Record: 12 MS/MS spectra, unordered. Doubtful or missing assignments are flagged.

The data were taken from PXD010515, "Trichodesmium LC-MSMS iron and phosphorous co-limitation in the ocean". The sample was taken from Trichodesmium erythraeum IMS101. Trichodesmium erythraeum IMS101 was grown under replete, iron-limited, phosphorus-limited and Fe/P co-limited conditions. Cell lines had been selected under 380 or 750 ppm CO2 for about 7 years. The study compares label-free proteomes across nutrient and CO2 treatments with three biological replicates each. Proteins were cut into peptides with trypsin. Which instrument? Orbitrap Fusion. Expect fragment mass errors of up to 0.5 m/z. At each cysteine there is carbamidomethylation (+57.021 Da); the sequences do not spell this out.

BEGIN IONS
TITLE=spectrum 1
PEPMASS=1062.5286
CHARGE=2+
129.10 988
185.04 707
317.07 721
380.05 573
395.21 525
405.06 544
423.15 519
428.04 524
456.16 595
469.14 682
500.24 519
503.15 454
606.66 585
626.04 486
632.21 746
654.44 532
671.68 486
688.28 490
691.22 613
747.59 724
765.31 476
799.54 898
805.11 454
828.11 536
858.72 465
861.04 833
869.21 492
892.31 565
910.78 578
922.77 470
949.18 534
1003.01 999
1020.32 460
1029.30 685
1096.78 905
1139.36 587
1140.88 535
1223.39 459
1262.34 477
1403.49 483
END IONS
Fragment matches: y3 +GIK = 317.07, y5 +GE = 503.15, y6 +E = 632.21, y16++ = 892.31, b4 = 456.16, y1-H2O = 129.10, a2 = 185.04
Interpretation: VLKDEGFIGEFEQEGEGIK 90%
Mods: none
Elemental formula: C95H146N22O33
Monoisotopic mass: 2123.0423 Da
Mass error: +0.2 ppm
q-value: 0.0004
Source protein: Small ribosomal subunit protein uS8 (rpsH, Q110C0)
Position in protein: 39-57

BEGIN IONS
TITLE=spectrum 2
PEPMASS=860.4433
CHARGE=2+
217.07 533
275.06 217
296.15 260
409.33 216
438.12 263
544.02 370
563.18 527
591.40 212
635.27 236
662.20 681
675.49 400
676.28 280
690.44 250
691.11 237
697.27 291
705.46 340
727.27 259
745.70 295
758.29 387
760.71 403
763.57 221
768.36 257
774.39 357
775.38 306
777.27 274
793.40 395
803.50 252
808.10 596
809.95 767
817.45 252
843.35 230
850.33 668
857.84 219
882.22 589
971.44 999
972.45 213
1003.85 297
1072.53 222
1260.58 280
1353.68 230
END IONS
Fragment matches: y3 +AGK = 275.06, y6 +CGA = 563.18, y7 +V = 662.20, y8 +I = 775.38, y10 +PV = 971.44, y11 +T = 1072.53, y13 +TS = 1260.58, y8-NH3 = 758.29, a2 = 217.07, y10 13C = 972.45
Interpretation: MISQTSTPVIVCGAAGK 99%
Mods: only the fixed ones
Elemental formula: C72H126N20O24S2
Monoisotopic mass: 1718.8695 Da
Mass error: +1.5 ppm
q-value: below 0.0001
Source protein: 4-hydroxy-tetrahydrodipicolinate reductase (dapB, Q10YI1)
Position in protein: 1-17

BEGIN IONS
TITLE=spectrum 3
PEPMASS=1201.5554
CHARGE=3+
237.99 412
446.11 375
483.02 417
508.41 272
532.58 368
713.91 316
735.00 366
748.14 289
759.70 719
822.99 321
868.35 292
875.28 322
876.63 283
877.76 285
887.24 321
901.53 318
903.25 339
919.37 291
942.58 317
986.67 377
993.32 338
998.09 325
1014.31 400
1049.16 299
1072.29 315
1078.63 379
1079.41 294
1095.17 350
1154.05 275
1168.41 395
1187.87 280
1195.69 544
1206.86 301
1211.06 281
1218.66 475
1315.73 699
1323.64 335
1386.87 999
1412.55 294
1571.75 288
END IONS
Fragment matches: y4 = 446.11, y8 = 903.25, y15 = 1571.75, b11-NH3 = 1412.55, precursor-H2O+++ = 1195.69
Interpretation: FM[Oxidation]DPEEFKNM[Oxidation]QIDTSGELTGVGIQLTQDPDSK 60%

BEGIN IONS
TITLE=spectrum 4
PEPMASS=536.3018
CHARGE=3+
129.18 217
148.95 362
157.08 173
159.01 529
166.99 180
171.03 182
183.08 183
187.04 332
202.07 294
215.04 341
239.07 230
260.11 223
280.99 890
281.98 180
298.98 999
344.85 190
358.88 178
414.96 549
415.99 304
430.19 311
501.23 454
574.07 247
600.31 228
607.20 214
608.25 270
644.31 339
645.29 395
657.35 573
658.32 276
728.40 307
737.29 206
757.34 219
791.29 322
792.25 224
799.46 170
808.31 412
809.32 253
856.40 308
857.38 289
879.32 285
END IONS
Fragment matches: y2 +IK = 260.11, y3++ +L = 187.04, y4 +G = 430.19, y5 +A = 501.23, y6 +V = 600.31, y7 +G = 657.35, y8 +A = 728.40, y9 +A = 799.46, b2 +SN = 202.07, b6 = 608.25, b7 +E = 737.29, b8 +A = 808.31, b9 +A = 879.32, y7 13C = 658.32, b8 13C = 809.32
Interpretation: SNVGHLEAAAGVAGLIK 99%
Mods: none
Elemental formula: C70H119N21O22
Monoisotopic mass: 1605.8839 Da
Mass error: -0.2 ppm
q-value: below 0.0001
Source protein: Beta-ketoacyl synthase (Tery_3822, Q10Y08)
Position in protein: 381-397

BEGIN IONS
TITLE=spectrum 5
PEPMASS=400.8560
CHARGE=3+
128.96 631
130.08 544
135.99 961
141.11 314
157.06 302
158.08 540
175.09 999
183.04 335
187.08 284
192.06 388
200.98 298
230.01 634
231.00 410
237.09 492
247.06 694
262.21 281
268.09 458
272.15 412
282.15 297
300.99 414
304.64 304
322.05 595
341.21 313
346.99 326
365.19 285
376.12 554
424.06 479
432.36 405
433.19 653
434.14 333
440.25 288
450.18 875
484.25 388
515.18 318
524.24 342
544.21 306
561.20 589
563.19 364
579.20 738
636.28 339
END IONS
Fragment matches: y1 +R = 175.09, y2 +F = 322.05, y3 +Q = 450.18, y4 +E = 579.20, b4++ = 262.21, b7++ +VEQ = 440.25, y1-H2O = 157.06, a2 = 237.09, imm Y = 135.99
Interpretation: YTEEVEQFR 99%
Mods: none
Elemental formula: C53H77N13O19
Monoisotopic mass: 1199.5459 Da
Mass error: +0.3 ppm
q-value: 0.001
Source protein: Carboxysome shell protein CcmK (ccmK, Q10XY0)
Position in protein: 93-101

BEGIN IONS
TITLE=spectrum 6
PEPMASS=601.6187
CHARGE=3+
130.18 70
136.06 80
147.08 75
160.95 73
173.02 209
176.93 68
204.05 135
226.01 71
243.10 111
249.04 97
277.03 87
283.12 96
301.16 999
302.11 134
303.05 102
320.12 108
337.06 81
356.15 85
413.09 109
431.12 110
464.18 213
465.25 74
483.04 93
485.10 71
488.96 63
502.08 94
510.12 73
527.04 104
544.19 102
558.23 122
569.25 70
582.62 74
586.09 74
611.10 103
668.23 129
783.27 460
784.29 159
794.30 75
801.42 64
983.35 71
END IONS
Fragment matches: y1 +K = 147.08, y2 +G = 204.05, y3 +P = 301.16, y4 +Y = 464.18, y6 +GF = 668.23, y7 +D = 783.27, y9 +SI = 983.35, b4 = 431.12, b5 +L = 544.19, y3-H2O = 283.12, b4-H2O = 413.09, a2 = 160.95, imm Y = 136.06, y4 13C = 465.25, y7 13C = 784.29
Interpretation: GMNQLFESIDGFYPGK 99%
Mods: none
Elemental formula: C82H119N19O25S
Monoisotopic mass: 1801.8345 Da
Mass error: -0.1 ppm
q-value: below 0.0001
Source protein: MscS Mechanosensitive ion channel (Tery_4761, Q10VK9)
Position in protein: 306-321

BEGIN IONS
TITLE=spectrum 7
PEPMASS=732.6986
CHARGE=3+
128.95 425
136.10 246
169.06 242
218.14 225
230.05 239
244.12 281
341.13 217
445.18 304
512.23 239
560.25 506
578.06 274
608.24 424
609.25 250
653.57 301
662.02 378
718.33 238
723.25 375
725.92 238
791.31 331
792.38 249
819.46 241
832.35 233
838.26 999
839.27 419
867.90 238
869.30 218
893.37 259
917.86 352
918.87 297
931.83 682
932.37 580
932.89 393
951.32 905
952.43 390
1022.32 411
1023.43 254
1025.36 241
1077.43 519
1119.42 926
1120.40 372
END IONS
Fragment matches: y2 +PK = 244.12, y4 +SN = 445.18, y5 +Y = 608.24, y6 +D = 723.25, y7 +D = 838.26, y8 +I = 951.32, y9 +A = 1022.32, y10 +P = 1119.42, y10++ = 560.25, b2 +TK = 230.05, b7 = 791.31, b10 +TAN = 1077.43, b19++ = 1025.36, y1-H2O = 128.95, y3-NH3 = 341.13, y17-H2O++ = 893.37, b16-NH3++ or b16-H2O++ = 867.90, imm Y = 136.10, y7 13C = 839.27, y8 13C = 952.43, y9 13C = 1023.43, y10 13C = 1120.40
Interpretation: TKYDLGLTANPAIDDYSNPK 99%
Mods: none
Elemental formula: C97H150N24O34
Monoisotopic mass: 2195.0746 Da
Mass error: -0.3 ppm
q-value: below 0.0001
Source protein: Peptidase-like (Tery_2814, Q110T4)
Position in protein: 589-608

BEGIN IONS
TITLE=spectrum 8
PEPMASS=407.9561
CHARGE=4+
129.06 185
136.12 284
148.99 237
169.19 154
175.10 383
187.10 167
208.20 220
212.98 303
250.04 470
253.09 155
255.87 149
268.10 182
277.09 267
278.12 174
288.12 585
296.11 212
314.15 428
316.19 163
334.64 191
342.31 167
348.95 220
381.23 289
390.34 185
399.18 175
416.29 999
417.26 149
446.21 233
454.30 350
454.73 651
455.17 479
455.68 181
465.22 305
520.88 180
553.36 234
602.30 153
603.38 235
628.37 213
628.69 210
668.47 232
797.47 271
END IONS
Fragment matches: y1 +R = 175.10, y2 +I = 288.12, y3 +K = 416.29, y4 +H = 553.36, y5 +D = 668.47, y6 +E = 797.47, y6-H2O++ = 390.34, a2 = 250.04, y6++ or y3-NH3 = 399.18, imm Y = 136.12, y3 13C = 417.26
Interpretation: NYPDTLQEDHKIR 99%
Mods: none
Elemental formula: C70H109N21O24
Monoisotopic mass: 1627.7954 Da
Mass error: -0.1 ppm
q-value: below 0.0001
Source protein: Small ribosomal subunit protein uS3 (rpsC, Q110B3)
Position in protein: 28-40

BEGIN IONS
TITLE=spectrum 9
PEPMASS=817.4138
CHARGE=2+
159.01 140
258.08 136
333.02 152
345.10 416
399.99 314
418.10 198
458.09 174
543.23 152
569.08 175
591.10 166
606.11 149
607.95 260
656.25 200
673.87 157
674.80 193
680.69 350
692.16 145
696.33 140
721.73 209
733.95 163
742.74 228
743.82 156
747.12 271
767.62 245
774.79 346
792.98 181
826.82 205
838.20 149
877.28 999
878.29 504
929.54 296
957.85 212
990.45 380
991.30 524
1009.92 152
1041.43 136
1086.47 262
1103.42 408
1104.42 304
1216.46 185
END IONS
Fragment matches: y3 +ASR = 333.02, y5 +EE = 591.10, y6 +T = 692.16, y8 +GQ = 877.28, y9 +L = 990.45, y10 +L = 1103.42, y11 +L = 1216.46, b4 = 418.10, y10-NH3 = 1086.47, y10-H2O++ = 543.23, b4-H2O = 399.99, a2 = 159.01, y8 13C = 878.29, y10 13C = 1104.42
Interpretation: SVCALLLGQTEEASR 98%
Mods: only the fixed ones
Elemental formula: C67H116N20O25S
Monoisotopic mass: 1632.8141 Da
Mass error: -0.7 ppm
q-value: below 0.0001
Source protein: Heat shock protein DnaJ-like (Tery_5067, Q10UV3)
Position in protein: 371-385

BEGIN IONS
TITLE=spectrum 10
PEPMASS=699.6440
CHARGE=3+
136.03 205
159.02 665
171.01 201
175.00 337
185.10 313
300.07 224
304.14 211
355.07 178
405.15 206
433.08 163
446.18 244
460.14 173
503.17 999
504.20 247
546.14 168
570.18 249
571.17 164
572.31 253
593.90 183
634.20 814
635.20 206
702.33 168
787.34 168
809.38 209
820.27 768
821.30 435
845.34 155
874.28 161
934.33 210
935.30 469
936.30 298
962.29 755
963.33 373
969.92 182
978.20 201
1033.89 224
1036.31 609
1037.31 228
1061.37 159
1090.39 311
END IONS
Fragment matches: y1 +R = 175.00, y2 +E = 304.14, y4 +AQ = 503.17, y5 +M = 634.20, y6 +W = 820.27, y7 +D = 935.30, y8 +T = 1036.31, b4 = 433.08, b5 +H = 570.18, b8++ +YGT = 446.18, b9 +A = 962.29, b10 +V = 1061.37, imm Y = 136.03, imm W = 159.02, y4 13C = 504.20, y5 13C = 635.20, y6 13C = 821.30, y7 13C = 936.30, b9 13C = 963.33, y8 13C = 1037.31
Interpretation: M[Oxidation]GEVHYGTAVTDWMAQER 99%
Mods: oxidation on M1
Elemental formula: C89H133N25O30S2
Monoisotopic mass: 2095.9092 Da
Mass error: +0.5 ppm
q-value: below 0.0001
Source protein: Elongation factor G 1 (fusA1, Q118Z3)
Position in protein: 40-57

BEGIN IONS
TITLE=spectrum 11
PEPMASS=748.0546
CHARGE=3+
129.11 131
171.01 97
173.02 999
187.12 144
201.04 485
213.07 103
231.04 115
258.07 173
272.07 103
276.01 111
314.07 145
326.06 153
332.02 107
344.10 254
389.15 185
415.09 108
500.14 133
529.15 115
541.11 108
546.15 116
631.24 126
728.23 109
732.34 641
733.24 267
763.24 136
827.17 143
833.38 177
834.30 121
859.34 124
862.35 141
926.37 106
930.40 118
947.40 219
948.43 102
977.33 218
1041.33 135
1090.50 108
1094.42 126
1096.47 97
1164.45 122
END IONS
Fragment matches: y2 +EK = 276.01, y3 +L = 389.15, y6 +PFV = 732.34, y7 +T = 833.38, y8 +N = 947.40, y9 +F = 1094.42, b2 +TV = 201.04, b3 +L = 314.07, b4 +T = 415.09, b6 +ES = 631.24, b8 +DL = 859.34, y2-H2O = 258.07, y8-NH3 = 930.40, b7-H2O = 728.23, a2 = 173.02, y6 13C = 733.24, y7 13C = 834.30, y8 13C = 948.43
Interpretation: TVLTESDLTTSFNTPFVLEK 99%
Mods: none
Elemental formula: C101H160N22O35
Monoisotopic mass: 2241.1416 Da
Mass error: +0.1 ppm
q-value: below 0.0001
Source protein: DUF2993 domain-containing protein (Tery_4285, Q10WU3)
Position in protein: 107-126

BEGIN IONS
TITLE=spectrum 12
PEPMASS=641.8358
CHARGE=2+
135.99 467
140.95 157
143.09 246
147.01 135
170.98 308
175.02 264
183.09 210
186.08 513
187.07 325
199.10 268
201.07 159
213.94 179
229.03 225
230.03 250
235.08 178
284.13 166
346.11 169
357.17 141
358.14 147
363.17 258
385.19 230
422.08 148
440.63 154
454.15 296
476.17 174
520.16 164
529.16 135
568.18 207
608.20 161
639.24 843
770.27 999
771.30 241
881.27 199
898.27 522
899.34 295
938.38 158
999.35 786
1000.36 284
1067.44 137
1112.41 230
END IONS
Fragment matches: y1 +R = 175.02, y3 +GM = 363.17, y4 +I = 476.17, y5 +Y = 639.24, y6 +M = 770.27, y7 +Q = 898.27, y8 +T = 999.35, y9 +L = 1112.41, b2 +GL = 170.98, b3 +L = 284.13, b4 +T = 385.19, y3-NH3 = 346.11, y7-NH3 = 881.27, a2 = 143.09, a4 = 357.17, imm Y = 135.99, y6 13C = 771.30, y7 13C = 899.34, y8 13C = 1000.36
Interpretation: GLLTQMYIGMR 99%
Mods: none
Elemental formula: C56H95N15O15S2
Monoisotopic mass: 1281.6573 Da
Mass error: -0.2 ppm
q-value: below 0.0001
Source protein: Ferrochelatase (hemH, Q10WR6)
Position in protein: 89-99